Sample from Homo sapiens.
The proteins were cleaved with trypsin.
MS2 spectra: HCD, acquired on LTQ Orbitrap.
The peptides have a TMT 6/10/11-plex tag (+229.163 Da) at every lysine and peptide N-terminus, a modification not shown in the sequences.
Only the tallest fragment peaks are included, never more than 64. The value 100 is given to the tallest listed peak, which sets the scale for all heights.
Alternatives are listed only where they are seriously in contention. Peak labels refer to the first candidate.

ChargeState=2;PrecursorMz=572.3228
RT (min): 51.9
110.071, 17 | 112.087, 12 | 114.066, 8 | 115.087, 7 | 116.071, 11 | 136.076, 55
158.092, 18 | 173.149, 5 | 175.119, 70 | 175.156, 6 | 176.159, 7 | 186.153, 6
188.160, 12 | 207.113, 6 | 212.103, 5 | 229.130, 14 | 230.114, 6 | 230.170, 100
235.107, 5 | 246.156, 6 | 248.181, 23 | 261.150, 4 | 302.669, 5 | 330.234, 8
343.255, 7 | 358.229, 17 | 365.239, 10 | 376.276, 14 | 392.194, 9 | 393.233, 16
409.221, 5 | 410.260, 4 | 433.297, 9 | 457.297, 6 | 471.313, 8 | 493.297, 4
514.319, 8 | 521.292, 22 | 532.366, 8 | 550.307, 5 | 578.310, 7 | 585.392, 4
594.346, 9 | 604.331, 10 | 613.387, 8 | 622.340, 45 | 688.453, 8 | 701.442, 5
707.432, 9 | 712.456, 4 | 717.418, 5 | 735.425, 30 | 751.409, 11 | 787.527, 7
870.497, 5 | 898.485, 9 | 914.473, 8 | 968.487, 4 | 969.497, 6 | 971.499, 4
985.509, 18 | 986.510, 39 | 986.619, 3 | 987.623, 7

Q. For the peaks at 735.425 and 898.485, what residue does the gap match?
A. The observed gap, 163.060, agrees with the residue mass of tyrosine (Y), 163.063.

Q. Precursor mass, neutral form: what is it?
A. That works out to 1142.631 Da: (m/z − 1.00728) × 2.

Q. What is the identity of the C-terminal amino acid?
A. Arginine [R].

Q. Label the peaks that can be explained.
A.
Imm-R-NH3	112.087
Imm-Y	136.076
y1-NH3	158.092
y1	175.119
int(YA-CO)	207.113
int(QT-H2O)	212.103
y2-NH3	229.130
int(QT)	230.114
tag ion	230.170
int(YA)	235.107
y2	246.156
a1	365.239
y3-NH3	392.194
b1	393.233
y3	409.221
a2	493.297
b2	521.292
a3	594.346
b3-H2O	604.331
b3	622.340
a4	707.432
b4-H2O	717.418
b4	735.425
y6	751.409
a5	870.497
b5	898.485

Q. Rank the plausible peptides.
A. YQTLYAR [99%]
Looks chimeric with: QVGVVGK/2 at m/z 572.88, with y1 376.276, y2 433.297, b2 457.297, b3 514.319, y3 532.366, b4 613.387, y5 688.453, b5 712.456, y6 787.527